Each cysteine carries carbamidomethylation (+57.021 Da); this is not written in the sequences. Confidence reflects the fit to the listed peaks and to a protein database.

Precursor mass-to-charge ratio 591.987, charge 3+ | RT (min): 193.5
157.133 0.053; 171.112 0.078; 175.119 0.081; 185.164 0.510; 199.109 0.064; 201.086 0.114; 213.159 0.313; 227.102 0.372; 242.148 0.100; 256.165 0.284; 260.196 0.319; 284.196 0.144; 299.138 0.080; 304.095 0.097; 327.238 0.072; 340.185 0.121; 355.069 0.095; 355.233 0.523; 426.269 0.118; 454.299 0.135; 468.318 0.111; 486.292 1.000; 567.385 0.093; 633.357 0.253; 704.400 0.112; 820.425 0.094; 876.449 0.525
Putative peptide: IVAALVAEMGDAFPELK [almost certain, 99%]
Modified residues: none; Molecular formula: C81H132N18O24S; Theoretical neutral mass: 1772.9383 Da; Share of listed intensity explained: 89%; Precursor neutral mass: 1772.939 Da
Annotated peaks:
y2	260.196
y4	486.292
y5	633.357
y6	704.400
y8	876.449
b2	213.159
b3	284.196
b4	355.233
b5	468.318
b6	567.385
a2	185.164
a4	327.238
internal VA	171.112
internal PE-CO	199.109
internal AE	201.086
internal PE	227.102
internal VAA	242.148
internal AAL	256.165
internal MGD	304.095
internal PEL	340.185

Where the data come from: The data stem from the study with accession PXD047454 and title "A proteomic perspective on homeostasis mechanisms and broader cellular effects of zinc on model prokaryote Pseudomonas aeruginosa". Organism: Pseudomonas aeruginosa PAO1. Sample details: material: cells; medium: M9 minimal medium; time: 16 h (mid-log phase). The digestion used trypsin. Instrument used: Q Exactive.